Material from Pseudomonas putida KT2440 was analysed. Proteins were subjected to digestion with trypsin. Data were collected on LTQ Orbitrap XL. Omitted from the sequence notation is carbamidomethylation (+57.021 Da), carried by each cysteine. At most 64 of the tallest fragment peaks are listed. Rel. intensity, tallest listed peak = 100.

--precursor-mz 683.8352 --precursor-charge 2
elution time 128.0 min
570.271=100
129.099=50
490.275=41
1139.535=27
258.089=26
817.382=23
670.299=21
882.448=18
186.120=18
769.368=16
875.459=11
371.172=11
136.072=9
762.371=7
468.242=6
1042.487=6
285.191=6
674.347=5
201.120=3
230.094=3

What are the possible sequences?
AGVPCLVSN[+0.9840]SFSK (confidence 98%)

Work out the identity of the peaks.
[(570.271, "y10 2+"), (1139.535, "y10"), (258.089, "internal PC"), (670.299, "y6"), (882.448, "y8"), (769.368, "y7"), (371.172, "internal PCL"), (468.242, "y4"), (1042.487, "y9"), (230.094, "internal PC-CO")]

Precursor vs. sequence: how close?
The error is -2.9 ppm relative to the theoretical m/z of 683.8372.

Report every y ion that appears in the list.
y4, y6, y7, y8, y9 and y10.

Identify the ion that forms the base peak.
The signal at m/z 570.271 is annotated y10 2+: the last 10 residues (PCLVSNSFSK), charge 2+.